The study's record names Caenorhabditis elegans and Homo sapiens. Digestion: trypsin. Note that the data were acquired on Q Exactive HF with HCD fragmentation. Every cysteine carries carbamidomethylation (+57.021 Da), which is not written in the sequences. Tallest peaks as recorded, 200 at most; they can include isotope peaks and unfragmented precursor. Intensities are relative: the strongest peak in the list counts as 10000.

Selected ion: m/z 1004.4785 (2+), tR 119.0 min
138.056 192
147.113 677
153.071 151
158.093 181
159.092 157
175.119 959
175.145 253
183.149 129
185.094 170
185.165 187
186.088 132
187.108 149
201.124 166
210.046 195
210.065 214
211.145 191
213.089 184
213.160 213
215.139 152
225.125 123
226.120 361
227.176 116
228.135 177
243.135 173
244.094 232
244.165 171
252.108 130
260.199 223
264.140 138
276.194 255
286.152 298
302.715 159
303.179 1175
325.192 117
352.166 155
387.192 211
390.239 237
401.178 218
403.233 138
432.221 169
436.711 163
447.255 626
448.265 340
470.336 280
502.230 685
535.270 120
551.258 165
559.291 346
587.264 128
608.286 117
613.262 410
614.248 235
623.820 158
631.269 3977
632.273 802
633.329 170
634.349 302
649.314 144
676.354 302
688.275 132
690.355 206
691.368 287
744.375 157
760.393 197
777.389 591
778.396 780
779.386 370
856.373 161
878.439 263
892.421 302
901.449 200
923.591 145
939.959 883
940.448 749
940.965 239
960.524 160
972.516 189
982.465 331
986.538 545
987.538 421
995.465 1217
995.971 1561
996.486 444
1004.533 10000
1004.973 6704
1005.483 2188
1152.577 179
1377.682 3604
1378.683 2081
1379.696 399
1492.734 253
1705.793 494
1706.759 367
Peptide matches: {"ETREDPQFISEMIEQR": "99%"}
Chemical formula: C84H134N24O31S
Calculated mass: 2006.9368 Da
Mass error: +2.8 ppm
Matched intensity: 39%
Backbone bonds with an ion: 10 of 15
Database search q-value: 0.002
Peak assignments: 158.093 [y(1)-NH3], 175.119 [y(1)], 201.124 [int IS], 213.089 [b(2)-H2O], 215.139 [int IE-CO], 225.125 [int IE-H2O], 226.120 [int PQ], 243.135 [int IE], 286.152 [y(2)-NH3], 303.179 [y(2)], 401.178 [int RED], 432.221 [y(3)], 502.230 [b(8)++], 613.262 [b(5)-H2O], 614.248 [b(5)-NH3], 631.269 [b(5)], 632.273 [b(5) M+1], 676.354 [y(5)], 856.373 [b(7)], 892.421 [y(7)], 939.959 [y(15)++], 995.465 [prec-H2O++], 995.971 [prec-H2O++ M+1], 1152.577 [y(9)], 1377.682 [y(11)], 1378.683 [y(11) M+1], 1379.696 [y(11) M+2], 1492.734 [y(12)], 1705.793 [b(14)]